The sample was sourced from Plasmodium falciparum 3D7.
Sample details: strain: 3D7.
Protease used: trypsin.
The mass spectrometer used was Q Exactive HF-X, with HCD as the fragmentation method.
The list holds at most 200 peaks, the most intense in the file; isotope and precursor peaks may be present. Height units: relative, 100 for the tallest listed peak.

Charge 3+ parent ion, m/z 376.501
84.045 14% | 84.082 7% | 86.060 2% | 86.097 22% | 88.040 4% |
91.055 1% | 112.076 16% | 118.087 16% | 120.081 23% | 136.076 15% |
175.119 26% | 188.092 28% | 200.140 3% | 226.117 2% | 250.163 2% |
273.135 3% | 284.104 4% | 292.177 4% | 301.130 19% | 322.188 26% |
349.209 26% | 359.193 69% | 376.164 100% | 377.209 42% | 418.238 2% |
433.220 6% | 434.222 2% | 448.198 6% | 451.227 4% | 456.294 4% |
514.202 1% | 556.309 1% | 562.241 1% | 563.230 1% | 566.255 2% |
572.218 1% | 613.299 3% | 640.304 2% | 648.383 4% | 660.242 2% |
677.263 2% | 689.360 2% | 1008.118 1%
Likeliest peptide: YHFNDEFR
P(correct): 99%
PTMs: none
Formula: C52H66N14O15
Intensity explained: 30%
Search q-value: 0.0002
Protein: Subtilisin-like protease 1 (SUB1, Q8I0V0)
Neutral mass: 1126.481 Da
Assigned peaks:
- y1, 175.12
- y2, 322.19
- y3, 451.23
- y3^2, 226.12
- y4, 566.26
- b2, 301.13
- b3, 448.20
- b4, 562.24
- b5, 677.26
- y3-18, 433.22
- b5-17, 660.24
- a2, 273.14
- int HFND, 514.20
- E-18 immonium, 84.05
- D immonium, 88.04
- F immonium, 120.08
- Y immonium, 136.08
- y3-18+i, 434.22